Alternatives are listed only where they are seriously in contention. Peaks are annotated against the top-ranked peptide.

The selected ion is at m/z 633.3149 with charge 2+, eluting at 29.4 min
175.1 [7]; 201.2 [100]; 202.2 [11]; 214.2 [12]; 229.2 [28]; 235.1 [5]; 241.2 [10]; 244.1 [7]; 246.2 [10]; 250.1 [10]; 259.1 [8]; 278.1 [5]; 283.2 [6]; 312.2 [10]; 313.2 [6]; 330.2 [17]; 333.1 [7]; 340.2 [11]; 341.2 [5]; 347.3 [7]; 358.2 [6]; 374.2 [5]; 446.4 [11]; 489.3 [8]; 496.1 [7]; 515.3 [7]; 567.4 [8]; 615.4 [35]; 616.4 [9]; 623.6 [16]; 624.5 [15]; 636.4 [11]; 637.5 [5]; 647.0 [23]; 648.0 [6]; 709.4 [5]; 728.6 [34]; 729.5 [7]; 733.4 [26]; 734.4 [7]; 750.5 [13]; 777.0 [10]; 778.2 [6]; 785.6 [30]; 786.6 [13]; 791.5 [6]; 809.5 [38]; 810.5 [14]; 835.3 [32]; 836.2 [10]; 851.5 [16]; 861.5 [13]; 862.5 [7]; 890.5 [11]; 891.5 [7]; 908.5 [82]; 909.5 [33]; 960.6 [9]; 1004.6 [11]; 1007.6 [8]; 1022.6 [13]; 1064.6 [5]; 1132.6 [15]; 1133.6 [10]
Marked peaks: 908.5 -> y8 | 909.5 -> y8+i | 733.4 -> y6-NH3 | 330.2 -> a5 | 851.5 -> y7 | 750.5 -> y6 | 636.4 -> y5 | 340.2 -> b5-H2O | 890.5 -> y8-H2O | 241.2 -> b4-H2O | 259.1 -> b4 | 489.3 -> y4 | 1007.6 -> y9 | 175.1 -> y1 | 734.4 -> y6-NH3+i | 358.2 -> b5 | 1064.6 -> y10 | 637.5 -> y5+i
Match: GGSGVGTNFSNLR
Est. probability: 99%
Modified residues: none | Chemical formula: C52H84N18O19 | Calculated mass: 1264.6160 Da | Share of listed intensity explained: 30% | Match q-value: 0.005 | Residues whose order the peaks leave open: G1-S3, S10-L12

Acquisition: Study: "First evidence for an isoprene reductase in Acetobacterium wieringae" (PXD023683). An anaerobic enrichment culture dominated by Acetobacterium wieringae (with a minor Comamonas sp.) was grown on H2/bicarbonate with or without isoprene to find proteins involved in isoprene reduction to methylbutene. Label-free comparative metaproteomics of replicate cultures from both conditions was combined with metagenome-assembled genomes. Sample details: organism: enrichment culture (Acetobacterium wieringae and Comamonas sp.); material: cells; medium: H2/bicarbonate minimal medium; treatment: no isoprene; time: 10 days. The peptides result from digestion with trypsin. Fragment spectra were generated by HCD and measured on Orbitrap Fusion Lumos. Fragment tolerance: 0.5 m/z.